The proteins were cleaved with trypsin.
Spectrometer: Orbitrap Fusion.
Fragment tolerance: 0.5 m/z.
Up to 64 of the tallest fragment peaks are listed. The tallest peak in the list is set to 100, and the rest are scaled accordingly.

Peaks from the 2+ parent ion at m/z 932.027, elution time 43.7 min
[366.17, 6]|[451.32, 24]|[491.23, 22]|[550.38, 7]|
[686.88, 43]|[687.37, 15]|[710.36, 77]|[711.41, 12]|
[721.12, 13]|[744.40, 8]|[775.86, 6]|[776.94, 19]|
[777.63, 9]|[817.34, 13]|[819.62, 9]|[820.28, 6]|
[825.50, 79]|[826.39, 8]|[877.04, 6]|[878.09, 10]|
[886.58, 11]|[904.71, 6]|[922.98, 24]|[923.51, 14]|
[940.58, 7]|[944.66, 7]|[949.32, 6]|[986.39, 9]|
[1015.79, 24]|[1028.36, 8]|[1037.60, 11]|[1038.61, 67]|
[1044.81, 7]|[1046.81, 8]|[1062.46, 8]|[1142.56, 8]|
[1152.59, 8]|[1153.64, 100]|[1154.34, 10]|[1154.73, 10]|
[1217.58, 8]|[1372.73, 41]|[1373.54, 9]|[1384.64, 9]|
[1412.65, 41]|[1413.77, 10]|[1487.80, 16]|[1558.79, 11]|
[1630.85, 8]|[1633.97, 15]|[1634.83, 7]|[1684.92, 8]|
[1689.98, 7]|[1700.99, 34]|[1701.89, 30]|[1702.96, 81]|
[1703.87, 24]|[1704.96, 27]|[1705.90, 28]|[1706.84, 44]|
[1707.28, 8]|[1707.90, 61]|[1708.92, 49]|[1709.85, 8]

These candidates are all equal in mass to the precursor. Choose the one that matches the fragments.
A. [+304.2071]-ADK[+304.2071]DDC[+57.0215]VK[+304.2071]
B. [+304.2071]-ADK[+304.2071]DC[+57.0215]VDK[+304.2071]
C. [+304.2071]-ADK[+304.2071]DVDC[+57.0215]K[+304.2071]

Chosen: A ([+304.2071]-ADK[+304.2071]DDC[+57.0215]VK[+304.2071]). Matched b and y ions by option: 14 for A, 11 for B and 11 for C.

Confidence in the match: confident
Peak labels:
- b5, 1153.64
- y4, 825.50
- y3, 710.36
- b4, 1038.61
- y6++, 686.88
- b7, 1412.65
- y6, 1372.73
- y1, 451.32
- p-H2O++, 922.98
- b2, 491.23
- y7, 1487.80
- b3, 923.51
- y3 isotope, 711.41
- b7 isotope, 1413.77
- y6 isotope, 1373.54
- y4 isotope, 826.39
- y7++, 744.40
- y2, 550.38
- y5, 940.58